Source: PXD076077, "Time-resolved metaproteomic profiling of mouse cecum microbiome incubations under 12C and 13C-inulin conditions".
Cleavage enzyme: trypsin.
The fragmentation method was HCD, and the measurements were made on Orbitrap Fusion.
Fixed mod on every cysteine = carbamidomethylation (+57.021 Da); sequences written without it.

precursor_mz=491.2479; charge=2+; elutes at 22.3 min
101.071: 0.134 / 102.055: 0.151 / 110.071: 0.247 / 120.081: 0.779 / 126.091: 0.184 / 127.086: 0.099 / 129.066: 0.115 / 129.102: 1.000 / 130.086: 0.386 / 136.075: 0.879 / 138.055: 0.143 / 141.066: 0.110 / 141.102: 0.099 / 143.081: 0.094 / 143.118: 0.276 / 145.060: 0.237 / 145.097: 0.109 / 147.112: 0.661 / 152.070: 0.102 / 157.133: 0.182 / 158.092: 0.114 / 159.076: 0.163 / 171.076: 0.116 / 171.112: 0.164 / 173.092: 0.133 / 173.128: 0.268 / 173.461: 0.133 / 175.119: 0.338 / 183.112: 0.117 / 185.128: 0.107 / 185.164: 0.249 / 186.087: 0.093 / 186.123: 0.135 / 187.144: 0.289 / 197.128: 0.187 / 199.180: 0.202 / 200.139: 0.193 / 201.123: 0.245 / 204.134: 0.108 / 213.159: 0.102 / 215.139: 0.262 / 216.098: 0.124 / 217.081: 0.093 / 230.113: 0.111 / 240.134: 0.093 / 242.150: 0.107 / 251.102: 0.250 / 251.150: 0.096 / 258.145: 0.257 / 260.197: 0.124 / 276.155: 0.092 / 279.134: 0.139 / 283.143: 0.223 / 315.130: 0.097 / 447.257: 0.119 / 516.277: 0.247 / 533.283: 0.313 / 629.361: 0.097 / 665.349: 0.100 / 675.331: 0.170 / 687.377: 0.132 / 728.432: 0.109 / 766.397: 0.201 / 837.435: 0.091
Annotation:
  102.055 imm. E
  120.081 imm. F
  129.102 y1-H2O
  130.086 y1-NH3
  145.060 b2
  147.112 y1
  216.098 b3
  230.113 int. GAT
  258.145 y2-H2O
  276.155 y2
  665.349 y5
  766.397 y6
  837.435 y7
Sequence: SGATEFLEK
Certainty: 70%
Also possible: QSTEFLEK 25%
Neutral mass: 980.481 Da